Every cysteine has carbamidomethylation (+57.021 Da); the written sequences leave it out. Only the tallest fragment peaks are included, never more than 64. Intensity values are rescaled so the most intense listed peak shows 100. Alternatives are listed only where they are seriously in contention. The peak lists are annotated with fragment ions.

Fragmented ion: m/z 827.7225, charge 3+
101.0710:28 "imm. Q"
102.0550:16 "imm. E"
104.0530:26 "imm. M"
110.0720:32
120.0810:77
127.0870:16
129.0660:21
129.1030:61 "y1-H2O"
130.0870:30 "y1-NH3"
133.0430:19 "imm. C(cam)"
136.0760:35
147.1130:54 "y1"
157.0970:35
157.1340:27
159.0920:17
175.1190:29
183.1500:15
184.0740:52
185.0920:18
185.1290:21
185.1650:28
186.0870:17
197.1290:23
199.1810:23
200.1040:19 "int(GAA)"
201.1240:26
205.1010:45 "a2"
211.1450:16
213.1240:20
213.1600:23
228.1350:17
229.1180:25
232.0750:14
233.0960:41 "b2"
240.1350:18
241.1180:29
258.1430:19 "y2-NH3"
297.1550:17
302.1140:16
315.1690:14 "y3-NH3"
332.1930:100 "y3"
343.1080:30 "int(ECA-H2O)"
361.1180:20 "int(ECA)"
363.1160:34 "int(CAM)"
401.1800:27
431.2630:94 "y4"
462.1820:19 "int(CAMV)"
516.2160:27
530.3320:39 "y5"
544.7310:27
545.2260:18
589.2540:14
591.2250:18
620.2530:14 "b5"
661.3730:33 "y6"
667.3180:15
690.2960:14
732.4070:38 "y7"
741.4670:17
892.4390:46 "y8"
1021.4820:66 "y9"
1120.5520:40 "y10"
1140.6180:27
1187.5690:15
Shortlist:
#1 TMLNCIDNSGAALVECAMVVGQK, probability 0.99
Share of listed intensity explained: 50%
Backbone bonds with an ion: 11 of 22
Protein match: Large ribosomal subunit protein uL14m (mrpl38, Q7SBJ8)
Position in protein: 6-28
Protein's organism: Neurospora crassa
Observed mass: 2480.146 Da
Order not shown by the fragments: T1-M2, L3-C5, I6-L13, G21-Q22

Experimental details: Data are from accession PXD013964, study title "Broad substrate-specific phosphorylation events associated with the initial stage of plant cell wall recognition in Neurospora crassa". The sample analysed here came from Neurospora crassa. The sample: strain: FGSC 2489; genotype: wild type; medium: Vogel's salts, pre-grown on 2% sucrose; treatment: D-galacturonic acid + L-rhamnose; dose: 1 mM each; time: 2 minute. Cleavage enzyme: trypsin. Instrument | Q Exactive.